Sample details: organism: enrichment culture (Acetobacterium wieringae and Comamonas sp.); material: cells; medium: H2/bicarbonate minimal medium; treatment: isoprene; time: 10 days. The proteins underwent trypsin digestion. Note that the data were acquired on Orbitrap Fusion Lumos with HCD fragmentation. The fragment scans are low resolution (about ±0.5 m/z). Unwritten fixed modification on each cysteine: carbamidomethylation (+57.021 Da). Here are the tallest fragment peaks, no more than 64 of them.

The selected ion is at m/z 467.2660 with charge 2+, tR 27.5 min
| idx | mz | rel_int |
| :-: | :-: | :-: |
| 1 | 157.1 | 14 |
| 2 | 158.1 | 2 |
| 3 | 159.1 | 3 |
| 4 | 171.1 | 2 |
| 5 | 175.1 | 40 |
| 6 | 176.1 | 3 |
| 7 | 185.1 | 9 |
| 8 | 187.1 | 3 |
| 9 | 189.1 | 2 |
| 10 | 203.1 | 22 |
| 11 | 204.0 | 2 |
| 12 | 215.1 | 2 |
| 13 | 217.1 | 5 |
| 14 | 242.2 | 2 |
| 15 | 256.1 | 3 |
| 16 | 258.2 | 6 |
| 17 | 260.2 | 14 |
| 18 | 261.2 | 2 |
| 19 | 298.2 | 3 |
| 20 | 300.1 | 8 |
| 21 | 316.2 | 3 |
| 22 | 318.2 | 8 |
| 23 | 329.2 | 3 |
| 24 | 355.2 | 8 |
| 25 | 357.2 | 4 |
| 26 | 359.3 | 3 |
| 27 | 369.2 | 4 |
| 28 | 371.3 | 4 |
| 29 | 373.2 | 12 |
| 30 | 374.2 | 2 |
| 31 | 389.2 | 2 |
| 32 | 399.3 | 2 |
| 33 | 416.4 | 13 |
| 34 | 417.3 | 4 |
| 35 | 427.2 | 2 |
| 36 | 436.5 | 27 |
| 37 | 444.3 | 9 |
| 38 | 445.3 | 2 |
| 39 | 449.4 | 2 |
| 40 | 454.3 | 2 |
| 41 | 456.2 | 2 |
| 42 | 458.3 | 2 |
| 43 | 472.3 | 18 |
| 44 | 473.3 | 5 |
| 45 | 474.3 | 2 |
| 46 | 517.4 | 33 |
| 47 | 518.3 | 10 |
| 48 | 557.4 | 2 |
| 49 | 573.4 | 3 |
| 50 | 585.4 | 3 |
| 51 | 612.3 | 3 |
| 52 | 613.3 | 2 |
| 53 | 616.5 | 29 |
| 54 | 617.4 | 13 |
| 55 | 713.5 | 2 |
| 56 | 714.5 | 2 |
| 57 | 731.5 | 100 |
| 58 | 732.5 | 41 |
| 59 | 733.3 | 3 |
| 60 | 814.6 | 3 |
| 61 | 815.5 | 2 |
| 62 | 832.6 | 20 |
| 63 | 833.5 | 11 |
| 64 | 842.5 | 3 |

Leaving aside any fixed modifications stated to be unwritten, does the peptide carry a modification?
No, none to report.

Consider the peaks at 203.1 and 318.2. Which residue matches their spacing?
The distance between the peaks is 115.1, which fits the residue mass of aspartate (D), 115.0.

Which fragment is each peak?
260.2 -> y2, 359.3 -> y3, 416.4 -> y4, 517.4 -> y5, 616.5 -> y6, 731.5 -> y7, 832.6 -> y8, 203.1 -> b2, 318.2 -> b3, 518.3 -> b5, 242.2 -> y2-H2O, 713.5 -> y7-H2O, 814.6 -> y8-H2O, 185.1 -> b2-H2O, 300.1 -> b3-H2O, 557.4 -> b6-H2O, 175.1 -> a2, 458.3 -> precursor-H2O²⁺, 617.4 -> y6 isotope, 732.5 -> y7 isotope, 833.5 -> y8 isotope

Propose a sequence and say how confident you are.
TTDVTGVIK
How sure: confident, 99%

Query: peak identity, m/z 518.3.
The peak at m/z 518.3 is b5: the first 5 residues (TTDVT), charge 1+.

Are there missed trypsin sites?
No site was missed.

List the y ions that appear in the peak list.
y2, y3, y4, y5, y6, y7 and y8.

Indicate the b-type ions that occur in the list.
b2, b3 and b5.